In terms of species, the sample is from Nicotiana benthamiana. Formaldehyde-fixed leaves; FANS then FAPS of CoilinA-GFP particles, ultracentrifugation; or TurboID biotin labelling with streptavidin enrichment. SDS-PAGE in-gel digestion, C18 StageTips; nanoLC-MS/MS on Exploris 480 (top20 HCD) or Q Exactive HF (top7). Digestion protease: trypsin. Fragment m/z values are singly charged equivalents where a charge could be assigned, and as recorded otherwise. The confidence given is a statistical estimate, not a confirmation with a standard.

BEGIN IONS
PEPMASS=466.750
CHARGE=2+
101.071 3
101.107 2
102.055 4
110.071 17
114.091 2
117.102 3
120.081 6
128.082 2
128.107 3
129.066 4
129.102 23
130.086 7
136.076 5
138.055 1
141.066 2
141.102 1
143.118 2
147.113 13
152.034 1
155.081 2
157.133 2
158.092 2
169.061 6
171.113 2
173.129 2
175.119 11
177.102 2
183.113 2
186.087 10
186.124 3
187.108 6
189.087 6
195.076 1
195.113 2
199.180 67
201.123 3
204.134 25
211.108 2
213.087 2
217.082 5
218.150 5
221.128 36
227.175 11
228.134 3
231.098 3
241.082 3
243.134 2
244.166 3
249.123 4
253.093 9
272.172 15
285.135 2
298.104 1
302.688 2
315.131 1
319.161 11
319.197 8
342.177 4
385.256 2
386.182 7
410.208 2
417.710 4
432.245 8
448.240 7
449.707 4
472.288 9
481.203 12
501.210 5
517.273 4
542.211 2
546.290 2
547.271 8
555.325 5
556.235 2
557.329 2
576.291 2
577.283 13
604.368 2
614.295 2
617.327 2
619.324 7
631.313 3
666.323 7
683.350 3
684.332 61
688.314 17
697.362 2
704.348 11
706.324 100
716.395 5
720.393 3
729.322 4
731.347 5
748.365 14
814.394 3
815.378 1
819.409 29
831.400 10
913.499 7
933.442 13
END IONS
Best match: LIEEETAK, probability 99%
Formula: C40H69N9O16
Share of listed intensity explained: 39%
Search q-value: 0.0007
Measured neutral mass: 931.485 Da
Peaks accounted for:
101.107: imm. K
102.055: imm. E
129.102: y1-H2O+
130.086: y1-NH3+
147.113: y1+
199.180: a2+
201.123: y2-NH3+
218.150: y2+
227.175: b2+
319.197: y3+
410.208: y7++
448.240: y4+
577.283: y5+
688.314: y6-H2O+
706.324: y6+
819.409: y7+